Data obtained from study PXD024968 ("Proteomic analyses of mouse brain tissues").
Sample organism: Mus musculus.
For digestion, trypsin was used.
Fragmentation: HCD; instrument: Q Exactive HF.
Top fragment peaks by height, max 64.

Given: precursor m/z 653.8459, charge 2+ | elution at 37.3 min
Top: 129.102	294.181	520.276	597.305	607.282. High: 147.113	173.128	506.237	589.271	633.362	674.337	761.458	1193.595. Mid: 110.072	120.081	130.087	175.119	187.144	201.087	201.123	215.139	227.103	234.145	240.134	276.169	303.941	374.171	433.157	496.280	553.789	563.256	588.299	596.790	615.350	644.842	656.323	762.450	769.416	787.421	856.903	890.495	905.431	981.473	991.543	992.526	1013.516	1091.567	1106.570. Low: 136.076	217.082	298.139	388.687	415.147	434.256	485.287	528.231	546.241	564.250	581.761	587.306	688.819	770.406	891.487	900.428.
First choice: ISDTEKLPEFK
Confidence in the match: 0.99
PTMs: none | Formula: C59H95N13O20 | Matched intensity: 65% | Bond coverage: 9 of 10 | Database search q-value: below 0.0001 | From protein: Phosphorylase b kinase regulatory subunit beta (Phkb, Q7TSH2) | Protein's organism: Mus musculus | Neutral mass: 1305.677 Da
What each peak is: imm(F) 120.081, y1-H2O 129.102, y1-NH3 130.087, y1 147.113, a2 173.128, b2 201.123, internal-DT 217.082, internal-PE 227.103, y2-H2O 276.169, y2 294.181, b3-H2O 298.139, internal-PEF 374.171, internal-SDTE 433.157, y8++ 496.280, y4 520.276, b5-H2O 528.231, b5 546.241, y9++ 553.789, y10-H2O++ 588.299, y10++ 597.305, y5-H2O 615.350, y5 633.362, precursor-H2O++ 644.842, b6-H2O 656.323, b6 674.337, y6 761.458, b7-H2O 769.416, b7 787.421, y7 890.495, y8 991.543, b9 1013.516, y9 1106.570, y10 1193.595